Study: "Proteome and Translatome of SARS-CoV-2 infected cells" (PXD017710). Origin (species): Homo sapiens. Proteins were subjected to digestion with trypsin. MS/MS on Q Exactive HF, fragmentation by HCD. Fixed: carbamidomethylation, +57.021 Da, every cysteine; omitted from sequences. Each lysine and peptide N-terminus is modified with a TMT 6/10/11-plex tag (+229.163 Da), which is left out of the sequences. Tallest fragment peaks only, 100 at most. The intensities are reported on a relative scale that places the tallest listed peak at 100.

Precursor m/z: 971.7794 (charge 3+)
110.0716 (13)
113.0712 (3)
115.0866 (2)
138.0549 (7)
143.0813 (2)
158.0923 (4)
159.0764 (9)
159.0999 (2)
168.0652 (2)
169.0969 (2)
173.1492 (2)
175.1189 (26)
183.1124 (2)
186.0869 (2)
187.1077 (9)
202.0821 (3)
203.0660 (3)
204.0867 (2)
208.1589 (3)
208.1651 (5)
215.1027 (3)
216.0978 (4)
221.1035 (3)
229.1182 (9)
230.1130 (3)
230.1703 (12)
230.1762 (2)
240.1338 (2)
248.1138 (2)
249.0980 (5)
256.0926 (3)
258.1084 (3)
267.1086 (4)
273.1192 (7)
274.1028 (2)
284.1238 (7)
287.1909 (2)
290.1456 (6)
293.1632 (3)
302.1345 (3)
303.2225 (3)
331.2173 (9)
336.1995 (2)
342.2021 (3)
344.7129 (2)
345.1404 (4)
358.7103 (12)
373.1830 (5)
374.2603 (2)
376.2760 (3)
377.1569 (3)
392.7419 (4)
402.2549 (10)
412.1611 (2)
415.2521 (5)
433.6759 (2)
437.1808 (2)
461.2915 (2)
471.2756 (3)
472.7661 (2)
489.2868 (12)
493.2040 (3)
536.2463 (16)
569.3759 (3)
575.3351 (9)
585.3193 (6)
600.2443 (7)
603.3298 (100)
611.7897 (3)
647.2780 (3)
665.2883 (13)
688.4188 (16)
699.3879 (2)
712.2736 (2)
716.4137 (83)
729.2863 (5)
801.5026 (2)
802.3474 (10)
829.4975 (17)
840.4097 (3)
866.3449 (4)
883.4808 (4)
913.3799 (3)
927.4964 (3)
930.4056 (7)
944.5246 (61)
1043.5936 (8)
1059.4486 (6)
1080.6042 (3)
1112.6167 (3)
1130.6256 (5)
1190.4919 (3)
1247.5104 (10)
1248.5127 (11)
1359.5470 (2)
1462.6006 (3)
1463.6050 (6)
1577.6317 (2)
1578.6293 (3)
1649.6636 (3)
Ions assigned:
175.1189,y1
290.1456,y2
437.1808,y3
600.2443,y4
729.2863,y5
866.3449,y6
433.6759,y6 2+
331.2173,b1
402.2549,b2
489.2868,b3
603.3298,b4
716.4137,b5
829.4975,b6
944.5246,b7
1043.5936,b8
1130.6256,b9
158.0923,y1-NH3
273.1192,y2-NH3
373.1830,y3-CH4SO
536.2463,y4-CH4SO
665.2883,y5-CH4SO
802.3474,y6-CH4SO
930.4056,y7-CH4SO
1059.4486,y8-CH4SO
1190.4919,y9-CH4SO
1247.5104,y10-CH4SO
1462.6006,y12-CH4SO
1577.6317,y13-CH4SO
471.2756,b3-H2O
585.3193,b4-H2O
699.3879,b5-NH3
927.4964,b7-NH3
1112.6167,b9-H2O
303.2225,a1
374.2603,a2
461.2915,a3
575.3351,a4
688.4188,a5
801.5026,a6
115.0866,internal-AA-CO
143.0813,internal-AA
159.0764,internal-AS
169.0969,internal-VS-H2O
186.0869,internal-QG
187.1077,internal-VS
202.0821,internal-SN
203.0660,internal-DS
215.1027,internal-DV
216.0978,internal-SQ
229.1182,internal-ID
230.1130,internal-SAA
249.0980,internal-HE-H2O
256.0926,internal-ADS-H2O
258.1084,internal-EQ
267.1086,internal-HE
274.1028,internal-ADS
284.1238,internal-DVS-H2O
302.1345,internal-DVS
342.2021,internal-IID
345.1404,internal-SAAD
110.0716,Imm-H
230.1703,whole tag
1248.5127,y10-CH4SO iso1
1463.6050,y12-CH4SO iso1
1578.6293,y13-CH4SO iso1
Peptide matches:
- TASNIIDVSAADSQGMEQHEYM[Oxidation]DR (99%)
Theoretical neutral mass: 2912.3119 Da | Precursor mass error: +1.5 ppm | Share of listed intensity explained: 85% | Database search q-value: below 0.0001 | Species: Homo sapiens | Precursor neutral mass: 2912.316 Da | Stretches of unproven order: A10-Q18